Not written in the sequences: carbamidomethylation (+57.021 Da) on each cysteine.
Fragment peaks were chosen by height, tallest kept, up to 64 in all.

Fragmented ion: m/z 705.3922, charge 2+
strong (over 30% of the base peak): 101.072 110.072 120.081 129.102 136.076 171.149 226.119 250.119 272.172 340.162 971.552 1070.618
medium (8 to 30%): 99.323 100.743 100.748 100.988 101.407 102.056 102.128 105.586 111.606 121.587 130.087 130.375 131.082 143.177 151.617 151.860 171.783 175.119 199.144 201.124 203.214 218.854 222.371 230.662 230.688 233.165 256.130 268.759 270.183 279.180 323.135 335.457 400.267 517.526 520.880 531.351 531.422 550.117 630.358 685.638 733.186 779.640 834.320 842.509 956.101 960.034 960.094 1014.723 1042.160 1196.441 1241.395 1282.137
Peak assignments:
ion	m/z
imm. Q	101.07
imm. E	102.06
y1	175.12
y2	272.17
b3-NH3	323.14
b3	340.16
y3	400.27
y5	630.36
y7	842.51
y8	971.55
y9	1070.62
Peptide call: NPQVEVLETKPR (secure, 99%)
Explained intensity: 23% | Bonds covered: 7 of 11 | Precursor neutral mass: 1408.770 Da

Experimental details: The proteins had been digested by trypsin. Note that the instrument was Q Exactive.